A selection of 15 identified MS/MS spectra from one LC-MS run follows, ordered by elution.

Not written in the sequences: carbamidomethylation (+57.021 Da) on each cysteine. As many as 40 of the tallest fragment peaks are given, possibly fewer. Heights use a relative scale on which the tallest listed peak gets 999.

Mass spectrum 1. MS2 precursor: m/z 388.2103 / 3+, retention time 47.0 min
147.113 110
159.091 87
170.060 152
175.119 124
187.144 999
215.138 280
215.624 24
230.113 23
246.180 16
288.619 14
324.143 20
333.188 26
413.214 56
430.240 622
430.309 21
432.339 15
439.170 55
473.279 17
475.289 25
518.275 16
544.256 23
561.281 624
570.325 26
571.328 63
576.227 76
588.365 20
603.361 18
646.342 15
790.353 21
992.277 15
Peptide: ITM[Oxidation]ENQGILK
How sure: good
Lower-ranked matches: none
Molecular formula: C49H87N13O17S | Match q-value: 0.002 | Order not shown by the fragments: I1-T2, M3-Q6
Matched peaks: 147.113 [y1+ +K] | 187.144 [y3++ +IL] | 430.309 [y4+ +G] | 215.138 [b2+ +IT] | 790.353 [b7+] | 413.214 [int NQGI]

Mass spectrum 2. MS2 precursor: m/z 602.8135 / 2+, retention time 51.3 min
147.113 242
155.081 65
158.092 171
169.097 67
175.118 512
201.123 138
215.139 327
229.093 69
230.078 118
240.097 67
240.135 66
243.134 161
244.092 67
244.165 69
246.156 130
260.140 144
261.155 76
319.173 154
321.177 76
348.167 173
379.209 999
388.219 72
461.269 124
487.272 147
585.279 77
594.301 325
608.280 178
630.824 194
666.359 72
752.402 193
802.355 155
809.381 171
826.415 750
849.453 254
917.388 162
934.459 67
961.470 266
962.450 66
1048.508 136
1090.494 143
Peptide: RNGAQIADGFR
How sure: good
Lower-ranked matches: none
Molecular formula: C50H81N19O16 | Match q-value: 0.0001 | Order not shown by the fragments: N2-D8, G9-F10
Matched peaks: 175.118 [y1+ +R] | 379.209 [y3+ +GF] | 1048.508 [y10+] | 826.415 [b8+] | 158.092 [y1-NH3+] | 809.381 [b8-NH3+] | 594.301 [parent-NH3++] | 244.092 [int ADG]

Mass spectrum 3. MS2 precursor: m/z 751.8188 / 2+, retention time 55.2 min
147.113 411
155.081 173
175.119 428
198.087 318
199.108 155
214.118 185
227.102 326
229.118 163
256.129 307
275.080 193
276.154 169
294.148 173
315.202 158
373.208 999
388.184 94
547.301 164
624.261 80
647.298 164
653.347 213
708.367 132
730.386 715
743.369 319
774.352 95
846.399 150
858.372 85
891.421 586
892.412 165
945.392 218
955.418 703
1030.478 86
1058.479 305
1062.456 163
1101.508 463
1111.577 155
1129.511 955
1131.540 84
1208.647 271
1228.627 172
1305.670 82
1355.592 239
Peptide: SSVNCPFSSQDM[Oxidation]K
How sure: firm
Lower-ranked matches: none
Molecular formula: C60H95N17O24S2 | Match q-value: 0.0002 | Order not shown by the fragments: S1-N4, F7-S8, S9-D11
Matched peaks: 147.113 [y1+ +K] | 294.148 [y2+ +M[Oxidation]] | 624.261 [y5+ +SQD] | 858.372 [y7+ +FS] | 955.418 [y8+ +P] | 388.184 [b4+] | 647.298 [y6-CH4SO+] | 891.421 [y8-CH4SO+] | 256.129 [b3-H2O+]

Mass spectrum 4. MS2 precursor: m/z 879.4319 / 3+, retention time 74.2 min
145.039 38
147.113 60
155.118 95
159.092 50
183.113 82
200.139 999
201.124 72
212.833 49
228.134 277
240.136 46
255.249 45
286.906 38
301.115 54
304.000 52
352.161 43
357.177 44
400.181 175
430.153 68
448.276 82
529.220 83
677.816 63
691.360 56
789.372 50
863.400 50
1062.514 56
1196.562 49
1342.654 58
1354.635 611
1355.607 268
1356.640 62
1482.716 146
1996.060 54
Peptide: NIDGIGDQEVIKPENGEHQDSTLK
How sure: good
Lower-ranked matches: none
Molecular formula: C110H178N32O43 | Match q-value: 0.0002 | Order not shown by the fragments: N1-I2, D3-G4, G6-I11, P13-H18, Q19-D20, S21-L23
Matched peaks: 147.113 [y1+ +K] | 448.276 [y4+ +STL] | 691.360 [y6+ +QD] | 1354.635 [y12+] | 677.816 [y12++] | 1482.716 [y13+ +K] | 1062.514 [y19++] | 228.134 [b2+ +NI] | 400.181 [b4+ +DG] | 1196.562 [y22-NH3++] | 200.139 [a2+] | 301.115 [int GDQ] | 357.177 [int QEV] | 430.153 [int GDQE]

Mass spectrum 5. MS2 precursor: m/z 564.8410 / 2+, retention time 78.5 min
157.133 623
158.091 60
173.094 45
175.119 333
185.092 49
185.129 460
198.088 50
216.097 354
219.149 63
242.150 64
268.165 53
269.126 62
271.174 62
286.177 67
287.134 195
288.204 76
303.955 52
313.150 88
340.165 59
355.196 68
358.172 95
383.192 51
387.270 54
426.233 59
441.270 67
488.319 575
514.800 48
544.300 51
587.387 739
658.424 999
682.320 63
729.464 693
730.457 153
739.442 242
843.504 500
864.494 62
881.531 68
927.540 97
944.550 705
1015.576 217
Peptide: LATNAAVTVLR
How sure: firm
Lower-ranked matches: none
Molecular formula: C49H89N15O15 | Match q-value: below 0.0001 | Order not shown by the fragments: L1-A2
Matched peaks: 175.119 [y1+ +R] | 288.204 [y2+ +L] | 387.270 [y3+ +V] | 488.319 [y4+ +T] | 587.387 [y5+ +V] | 658.424 [y6+ +A] | 729.464 [y7+ +A] | 843.504 [y8+ +N] | 944.550 [y9+ +T] | 185.129 [b2+ +LA] | 286.177 [b3+ +T] | 158.091 [y1-NH3+] | 271.174 [y2-NH3+] | 268.165 [b3-H2O+] | 383.192 [b4-NH3+] | 157.133 [a2+] | 173.094 [int AT] | 198.088 [int TN-H2O] | 216.097 [int TN] | 242.150 [int AAV] | 269.126 [int ATN-H2O] | 287.134 [int ATN] | 358.172 [int ATNA]

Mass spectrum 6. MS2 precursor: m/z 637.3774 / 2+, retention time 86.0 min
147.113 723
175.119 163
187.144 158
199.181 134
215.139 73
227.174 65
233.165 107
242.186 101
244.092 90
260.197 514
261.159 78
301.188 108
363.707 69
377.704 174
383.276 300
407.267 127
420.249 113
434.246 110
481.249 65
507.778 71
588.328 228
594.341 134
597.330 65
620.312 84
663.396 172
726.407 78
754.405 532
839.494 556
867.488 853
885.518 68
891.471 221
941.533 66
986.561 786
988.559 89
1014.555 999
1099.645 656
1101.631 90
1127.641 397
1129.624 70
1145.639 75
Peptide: ILRPGGCLFLK
How sure: firm
Lower-ranked matches: none
Molecular formula: C59H100N16O13S | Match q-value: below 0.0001 | Order not shown by the fragments: P4-C7
Matched peaks: 147.113 [y1+ +K] | 260.197 [y2+ +L] | 407.267 [y3+ +F] | 891.471 [y8+] | 227.174 [b2+ +IL] | 383.276 [b3+ +R] | 754.405 [b7+] | 377.704 [b7++] | 867.488 [b8+ +L] | 434.246 [b8++] | 1014.555 [b9+ +F] | 507.778 [b9++] | 1127.641 [b10+ +L] | 242.186 [y2-H2O+] | 199.181 [a2+] | 726.407 [a7+] | 839.494 [a8+] | 986.561 [a9+] | 1099.645 [a10+] | 233.165 [int LF-CO] | 261.159 [int LF]

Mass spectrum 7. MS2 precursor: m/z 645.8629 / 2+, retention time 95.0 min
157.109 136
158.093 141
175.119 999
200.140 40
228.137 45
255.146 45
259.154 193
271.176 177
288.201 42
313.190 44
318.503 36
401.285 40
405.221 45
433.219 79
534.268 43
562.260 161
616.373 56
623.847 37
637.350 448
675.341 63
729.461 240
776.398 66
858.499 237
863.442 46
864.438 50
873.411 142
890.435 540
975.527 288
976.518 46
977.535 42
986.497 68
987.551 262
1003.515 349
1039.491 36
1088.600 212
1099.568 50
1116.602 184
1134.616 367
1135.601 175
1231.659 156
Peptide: RFEELTNLIR
How sure: firm
Lower-ranked matches: none
Molecular formula: C57H95N17O17 | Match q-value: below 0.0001 | Order not shown by the fragments: none
Matched peaks: 175.119 [y1+ +R] | 288.201 [y2+ +I] | 401.285 [y3+ +L] | 616.373 [y5+ +TN] | 729.461 [y6+ +L] | 858.499 [y7+ +E] | 987.551 [y8+ +E] | 1134.616 [y9+ +F] | 433.219 [b3+ +RFE] | 562.260 [b4+ +E] | 675.341 [b5+ +L] | 776.398 [b6+ +T] | 890.435 [b7+ +N] | 1003.515 [b8+ +L] | 1116.602 [b9+ +I] | 157.109 [y1-H2O+] | 158.093 [y1-NH3+] | 271.176 [y2-NH3+] | 873.411 [b7-NH3+] | 986.497 [b8-NH3+] | 1099.568 [b9-NH3+] | 405.221 [a3+] | 534.268 [a4+] | 975.527 [a8+] | 637.350 [parent-NH3++]

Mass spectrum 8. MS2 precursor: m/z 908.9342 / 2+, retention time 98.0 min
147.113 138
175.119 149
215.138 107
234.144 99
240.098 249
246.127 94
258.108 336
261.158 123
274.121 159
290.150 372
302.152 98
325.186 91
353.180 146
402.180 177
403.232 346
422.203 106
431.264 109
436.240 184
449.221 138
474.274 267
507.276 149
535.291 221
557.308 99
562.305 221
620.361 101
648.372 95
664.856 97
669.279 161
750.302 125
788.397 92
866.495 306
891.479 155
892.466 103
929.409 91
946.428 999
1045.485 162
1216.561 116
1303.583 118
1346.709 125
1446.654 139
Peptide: EQICLQVPVNENDMK
How sure: good
Lower-ranked matches: none
Molecular formula: C75H125N21O27S2 | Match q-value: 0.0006 | Order not shown by the fragments: E1-Q2, C4-Q6, P8-V9, N10-M14
Matched peaks: 147.113 [y1+ +K] | 750.302 [y6+] | 946.428 [y8+ +PV] | 1045.485 [y9+ +V] | 1446.654 [y12+ +CLQ] | 258.108 [b2+ +EQ] | 929.409 [y8-NH3+] | 240.098 [b2-H2O+] | 353.180 [b3-H2O+] | 325.186 [int QVP] | 402.180 [int QIC] | 669.279 [int PVNEND]

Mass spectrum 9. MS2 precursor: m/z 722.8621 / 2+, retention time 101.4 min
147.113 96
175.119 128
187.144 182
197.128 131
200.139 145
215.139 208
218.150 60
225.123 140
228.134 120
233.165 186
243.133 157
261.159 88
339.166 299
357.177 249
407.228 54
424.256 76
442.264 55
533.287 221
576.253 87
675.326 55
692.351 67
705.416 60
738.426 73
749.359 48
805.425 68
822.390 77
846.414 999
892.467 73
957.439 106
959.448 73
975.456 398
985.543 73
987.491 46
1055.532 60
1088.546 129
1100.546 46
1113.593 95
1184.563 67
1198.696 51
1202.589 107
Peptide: ELNIEPTDLMNR
How sure: firm
Lower-ranked matches: none
Molecular formula: C60H101N17O22S | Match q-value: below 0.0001 | Order not shown by the fragments: E1-L2, T7-D8, L9-N11
Matched peaks: 175.119 [y1+ +R] | 533.287 [y4+ +LMN] | 749.359 [y6+ +TD] | 846.414 [y7+ +P] | 975.456 [y8+ +E] | 1088.546 [y9+ +I] | 1202.589 [y10+ +N] | 243.133 [b2+ +EL] | 357.177 [b3+ +N] | 957.439 [y8-H2O+] | 1184.563 [y10-H2O+] | 225.123 [b2-H2O+] | 339.166 [b3-H2O+] | 215.139 [a2+] | 200.139 [int LN-CO] | 228.134 [int LN]

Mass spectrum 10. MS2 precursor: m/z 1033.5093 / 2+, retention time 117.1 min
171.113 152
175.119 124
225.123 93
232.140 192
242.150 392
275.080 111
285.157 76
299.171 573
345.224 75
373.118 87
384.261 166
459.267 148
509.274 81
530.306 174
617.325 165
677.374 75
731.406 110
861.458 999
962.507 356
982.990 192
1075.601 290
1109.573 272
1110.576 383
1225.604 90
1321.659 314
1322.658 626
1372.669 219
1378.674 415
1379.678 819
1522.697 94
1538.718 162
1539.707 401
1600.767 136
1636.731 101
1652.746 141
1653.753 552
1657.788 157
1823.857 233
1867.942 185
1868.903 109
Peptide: TPPLGPMPNSDIDLSNLER
How sure: good
Lower-ranked matches: none
Molecular formula: C88H144N24O31S | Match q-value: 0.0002 | Order not shown by the fragments: P2-L4, P6-M7, P8-D13, L14-E18
Matched peaks: 175.119 [y1+ +R] | 731.406 [y6+] | 1372.669 [y12+] | 1600.767 [y14+ +PM] | 1657.788 [y15+ +G] | 982.990 [y18++ +PPL] | 171.113 [a2+]

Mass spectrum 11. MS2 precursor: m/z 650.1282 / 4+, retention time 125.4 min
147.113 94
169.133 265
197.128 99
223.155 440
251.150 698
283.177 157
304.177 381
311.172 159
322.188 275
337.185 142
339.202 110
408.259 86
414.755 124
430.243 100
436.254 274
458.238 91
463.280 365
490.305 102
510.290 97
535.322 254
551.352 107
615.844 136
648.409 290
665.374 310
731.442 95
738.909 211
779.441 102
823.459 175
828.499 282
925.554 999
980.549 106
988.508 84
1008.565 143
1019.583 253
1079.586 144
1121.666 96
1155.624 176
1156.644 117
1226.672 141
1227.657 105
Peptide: HLAPPGLHPVPGGVFPVPPAAVVLMK
How sure: good
Lower-ranked matches: none
Molecular formula: C125H197N31O27S | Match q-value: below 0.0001 | Order not shown by the fragments: H1-L2, P4-H8, P9-V10, P11-G13, P16-V17, A20-V22, V23-M25
Matched peaks: 147.113 [y1+ +K] | 490.305 [y4+ +VLM] | 731.442 [y7+ +AAV] | 828.499 [y8+ +P] | 414.755 [y8++] | 925.554 [y9+ +P] | 463.280 [y9++] | 1121.666 [y11+ +PV] | 251.150 [b2+ +HL] | 322.188 [b3+ +A] | 823.459 [b8+] | 1019.583 [b10+ +PV] | 510.290 [b10++] | 615.844 [b13++ +PGG] | 665.374 [b14++ +V] | 738.909 [b15++ +F] | 304.177 [b3-H2O+] | 223.155 [a2+] | 169.133 [int PV-CO] | 197.128 [int PV] | 311.172 [int VPGG] | 337.185 [int PPAA] | 339.202 [int PAAV] | 436.254 [int PPAAV] | 458.238 [int PGGVF] | 535.322 [int PPAAVV] | 551.352 [int PAAVVL]

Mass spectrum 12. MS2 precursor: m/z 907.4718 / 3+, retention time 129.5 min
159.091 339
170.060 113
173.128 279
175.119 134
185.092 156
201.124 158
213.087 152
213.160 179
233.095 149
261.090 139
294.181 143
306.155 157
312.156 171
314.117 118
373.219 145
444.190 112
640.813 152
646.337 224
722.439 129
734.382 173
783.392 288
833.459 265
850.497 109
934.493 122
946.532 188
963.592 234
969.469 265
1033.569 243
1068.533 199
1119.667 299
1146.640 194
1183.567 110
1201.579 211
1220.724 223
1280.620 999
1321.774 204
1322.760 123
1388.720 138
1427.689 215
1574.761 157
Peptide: TVPAHVETVVLFFPDVWHCLPTR
How sure: firm
Lower-ranked matches: none
Molecular formula: C128H190N32O32S | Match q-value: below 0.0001 | Order not shown by the fragments: T1-V2, P3-E7, T8-V9, C19-L20, P21-T22
Matched peaks: 175.119 [y1+ +R] | 373.219 [y3+ +PT] | 646.337 [y5+ +CL] | 783.392 [y6+ +H] | 969.469 [y7+ +W] | 1068.533 [y8+ +V] | 1183.567 [y9+ +D] | 1280.620 [y10+ +P] | 640.813 [y10++] | 1427.689 [y11+ +F] | 1574.761 [y12+ +F] | 201.124 [b2+ +TV] | 734.382 [b7+] | 934.493 [b9+ +TV] | 1033.569 [b10+ +V] | 1146.640 [b11+ +L] | 173.128 [a2+] | 185.092 [int PD-CO] | 213.087 [int PD] | 213.160 [int VL] | 306.155 [int PAH] | 312.156 [int PDV] | 159.091 [imm W]

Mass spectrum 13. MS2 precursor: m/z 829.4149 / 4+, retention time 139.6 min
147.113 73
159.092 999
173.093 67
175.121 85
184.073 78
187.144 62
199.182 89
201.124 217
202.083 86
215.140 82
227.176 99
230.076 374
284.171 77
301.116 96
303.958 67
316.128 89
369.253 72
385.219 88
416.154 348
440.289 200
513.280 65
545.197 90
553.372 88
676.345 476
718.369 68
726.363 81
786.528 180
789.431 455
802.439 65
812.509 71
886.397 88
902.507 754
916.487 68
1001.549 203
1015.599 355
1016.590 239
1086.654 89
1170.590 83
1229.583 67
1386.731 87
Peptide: NDWETTIENFHVVETLADNAIIIYQTHK
How sure: good
Lower-ranked matches: none
Molecular formula: C149H224N38O48 | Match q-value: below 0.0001 | Order not shown by the fragments: N1-D2, T5-L16, A17-A20
Matched peaks: 147.113 [y1+ +K] | 284.171 [y2+ +H] | 385.219 [y3+ +T] | 513.280 [y4+ +Q] | 676.345 [y5+ +Y] | 789.431 [y6+ +I] | 902.507 [y7+ +I] | 1015.599 [y8+ +I] | 1386.731 [y12+] | 230.076 [b2+ +ND] | 416.154 [b3+ +W] | 545.197 [b4+ +E] | 202.083 [a2+] | 187.144 [int TI-CO] | 199.182 [int II-CO] | 215.140 [int TI] | 227.176 [int II] | 301.116 [int ADN] | 316.128 [int WE] | 159.092 [imm W]

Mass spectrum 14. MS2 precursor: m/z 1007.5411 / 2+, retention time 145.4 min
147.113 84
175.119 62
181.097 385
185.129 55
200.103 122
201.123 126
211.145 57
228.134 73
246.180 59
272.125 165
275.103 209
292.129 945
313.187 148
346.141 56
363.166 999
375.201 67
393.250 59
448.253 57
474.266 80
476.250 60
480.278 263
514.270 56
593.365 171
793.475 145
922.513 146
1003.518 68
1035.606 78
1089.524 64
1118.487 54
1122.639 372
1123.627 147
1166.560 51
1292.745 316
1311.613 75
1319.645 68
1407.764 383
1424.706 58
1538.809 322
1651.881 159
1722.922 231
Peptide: YQALMDGLSLESLLSFVK
How sure: good
Lower-ranked matches: none
Molecular formula: C92H148N20O28S | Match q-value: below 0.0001 | Order not shown by the fragments: Y1-Q2, G7-L8, S12-L13
Matched peaks: 147.113 [y1+ +K] | 246.180 [y2+ +V] | 393.250 [y3+ +F] | 480.278 [y4+ +S] | 593.365 [y5+ +L] | 793.475 [y7+ +SL] | 922.513 [y8+ +E] | 1035.606 [y9+ +L] | 1122.639 [y10+ +S] | 1292.745 [y12+ +GL] | 1407.764 [y13+ +D] | 1538.809 [y14+ +M] | 1651.881 [y15+ +L] | 1722.922 [y16+ +A] | 292.129 [b2+ +YQ] | 363.166 [b3+ +A] | 476.250 [b4+ +L] | 275.103 [b2-NH3+] | 346.141 [b3-NH3+] | 448.253 [a4+] | 185.129 [int AL] | 200.103 [int QA] | 201.123 [int LS] | 313.187 [int QAL]

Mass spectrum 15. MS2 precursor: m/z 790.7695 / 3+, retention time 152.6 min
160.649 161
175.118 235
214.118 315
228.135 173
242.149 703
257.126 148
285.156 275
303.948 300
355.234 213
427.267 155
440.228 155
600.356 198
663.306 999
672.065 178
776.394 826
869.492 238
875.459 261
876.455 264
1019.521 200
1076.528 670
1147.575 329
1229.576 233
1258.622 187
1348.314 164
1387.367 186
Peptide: AAAAGMLLLGLLQAGGSVLGQAMEK
How sure: good
Lower-ranked matches: none
Molecular formula: C103H180N28O31S2 | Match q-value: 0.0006 | Order not shown by the fragments: G5-G10, L11-Q13, G16-S17, G20-K25
Matched peaks: 663.306 [y6+] | 776.394 [y7+ +L] | 875.459 [y8+ +V] | 1019.521 [y10+ +GS] | 1076.528 [y11+ +G] | 1147.575 [y12+ +A] | 214.118 [b3+ +AAA] | 285.156 [b4+ +A] | 869.492 [b10+] | 1258.622 [y13-NH3+] | 242.149 [int LQ] | 257.126 [int QAG] | 355.234 [int LLQ] | 876.455 [y8+ iso1]

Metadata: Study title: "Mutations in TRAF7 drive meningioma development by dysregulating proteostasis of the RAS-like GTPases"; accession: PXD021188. The sample was taken from Homo sapiens. Sample conditions: material: primary meningeal cells; extract: tryptic digest, total proteome. Proteins were cut into peptides with trypsin. The mass spectrometer used for acquisition was Q Exactive HF.